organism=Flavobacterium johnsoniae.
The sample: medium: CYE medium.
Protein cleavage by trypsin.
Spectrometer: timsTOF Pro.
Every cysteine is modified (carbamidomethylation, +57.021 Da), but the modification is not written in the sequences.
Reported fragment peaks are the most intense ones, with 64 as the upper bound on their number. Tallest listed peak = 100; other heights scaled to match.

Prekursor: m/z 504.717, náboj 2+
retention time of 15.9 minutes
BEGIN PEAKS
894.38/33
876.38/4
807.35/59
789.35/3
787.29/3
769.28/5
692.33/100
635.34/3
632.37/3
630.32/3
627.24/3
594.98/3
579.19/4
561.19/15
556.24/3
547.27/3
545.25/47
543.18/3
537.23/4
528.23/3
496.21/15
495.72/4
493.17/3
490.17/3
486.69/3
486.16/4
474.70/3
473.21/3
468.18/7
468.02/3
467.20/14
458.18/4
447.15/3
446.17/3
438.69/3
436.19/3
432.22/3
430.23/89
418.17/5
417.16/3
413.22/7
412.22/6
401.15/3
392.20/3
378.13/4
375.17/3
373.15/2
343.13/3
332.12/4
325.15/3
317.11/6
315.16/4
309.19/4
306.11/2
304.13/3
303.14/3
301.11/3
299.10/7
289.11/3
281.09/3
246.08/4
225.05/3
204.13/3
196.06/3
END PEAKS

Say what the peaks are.
430.23 is y4; 545.25 is y5 +D; 692.33 is y6 +F; 807.35 is y7 +D; 894.38 is y8 +S; 317.11 is b4; 315.16 is y3-H2O; 412.22 is y4-H2O; 528.23 is y5-NH3; 438.69 is y8-H2O²⁺; 467.20 is y9-H2O²⁺; 299.10 is b4-H2O; 446.17 is b5-H2O; 561.19 is b6-H2O; 787.29 is b8-H2O; 289.11 is a4; 495.72 is precursor-H2O²⁺; 378.13 is internal-DFD

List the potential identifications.
GGSDFDPEGK
Conf.: firm

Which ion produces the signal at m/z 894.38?
The ion y8 gives the peak at m/z 894.38; it corresponds to the last 8 residues (SDFDPEGK), charge 1+.